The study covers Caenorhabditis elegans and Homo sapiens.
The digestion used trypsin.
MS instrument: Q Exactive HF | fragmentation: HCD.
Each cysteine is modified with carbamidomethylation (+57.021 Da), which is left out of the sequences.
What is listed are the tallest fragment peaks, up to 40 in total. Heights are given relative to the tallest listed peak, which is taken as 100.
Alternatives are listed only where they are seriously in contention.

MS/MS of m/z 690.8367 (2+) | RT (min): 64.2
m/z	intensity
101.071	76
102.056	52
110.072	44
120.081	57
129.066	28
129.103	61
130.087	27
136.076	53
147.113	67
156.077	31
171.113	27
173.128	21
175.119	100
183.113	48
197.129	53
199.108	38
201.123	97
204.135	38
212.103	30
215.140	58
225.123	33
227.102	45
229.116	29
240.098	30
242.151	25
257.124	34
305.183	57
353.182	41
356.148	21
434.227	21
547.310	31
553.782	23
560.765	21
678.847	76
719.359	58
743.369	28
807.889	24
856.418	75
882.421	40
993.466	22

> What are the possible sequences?
ELQQYGDLETGK [99%]

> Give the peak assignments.
- Imm-Q, 101.071
- y1, 147.113
- y1-H2O, 129.103
- a2, 215.140
- y7, 719.359
- y3, 305.183
- Imm-Y, 136.076
- a1, 102.056
- b3-H2O, 353.182
- y8, 882.421
- y2, 204.135
- b2-H2O, 225.123
- y5, 547.310
- y1-NH3, 130.087
- y9-NH3, 993.466
- y4, 434.227
- y10-H2O^2, 560.765

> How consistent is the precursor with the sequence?
Using the theoretical m/z of 690.8357, one obtains an error of +1.4 ppm.